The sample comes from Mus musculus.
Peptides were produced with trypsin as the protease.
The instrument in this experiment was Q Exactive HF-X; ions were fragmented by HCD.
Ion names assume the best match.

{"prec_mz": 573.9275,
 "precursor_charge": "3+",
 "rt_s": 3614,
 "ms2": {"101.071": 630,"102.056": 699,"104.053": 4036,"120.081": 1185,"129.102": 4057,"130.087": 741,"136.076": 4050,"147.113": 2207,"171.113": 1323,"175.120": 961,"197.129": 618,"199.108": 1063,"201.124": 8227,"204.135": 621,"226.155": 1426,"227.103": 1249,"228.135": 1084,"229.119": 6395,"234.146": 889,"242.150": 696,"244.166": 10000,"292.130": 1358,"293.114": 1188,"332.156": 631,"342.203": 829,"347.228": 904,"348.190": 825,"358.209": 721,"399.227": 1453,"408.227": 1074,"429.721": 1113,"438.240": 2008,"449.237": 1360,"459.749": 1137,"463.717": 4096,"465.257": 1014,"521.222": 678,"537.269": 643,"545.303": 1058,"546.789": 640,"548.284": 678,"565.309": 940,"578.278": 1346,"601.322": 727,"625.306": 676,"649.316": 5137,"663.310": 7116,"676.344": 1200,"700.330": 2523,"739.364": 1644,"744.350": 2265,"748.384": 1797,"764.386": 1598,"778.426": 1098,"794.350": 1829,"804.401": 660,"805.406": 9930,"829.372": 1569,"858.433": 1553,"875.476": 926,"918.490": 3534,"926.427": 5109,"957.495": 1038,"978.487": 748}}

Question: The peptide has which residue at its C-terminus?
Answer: That is lysine (K).

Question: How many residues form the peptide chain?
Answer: Residue count: 14.

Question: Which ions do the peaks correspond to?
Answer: 147.113 [y1 +K], 408.227 [y3 +NF], 537.269 [y4 +E], 700.330 [y5 +Y], 829.372 [y6 +E], 926.427 [y7 +P], 463.717 [y7^2], 548.284 [b5], 663.310 [b6 +D], 332.156 [b6^2], 794.350 [b7 +M], 129.102 [y1-H2O], 130.087 [y1-NH3], 120.081 [b3-H2O^2], 292.130 [internal AGY], 101.071 [imm. Q], 102.056 [imm. E], 104.053 [imm. M], 136.076 [imm. Y]

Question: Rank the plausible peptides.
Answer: KAGYQDMPEYENFK
Confidence in the match: very strong, 99%
Likely co-fragmented peptide: DIIGVAETGSGK/2 at m/z 573.80, with 204.135 [y2], 229.119 [b2], 342.203 [b3], 348.190 [y4], 399.227 [b4], 449.237 [y5], 578.278 [y6], 649.316 [y7], 748.384 [y8], 805.406 [y9], 918.490 [y10]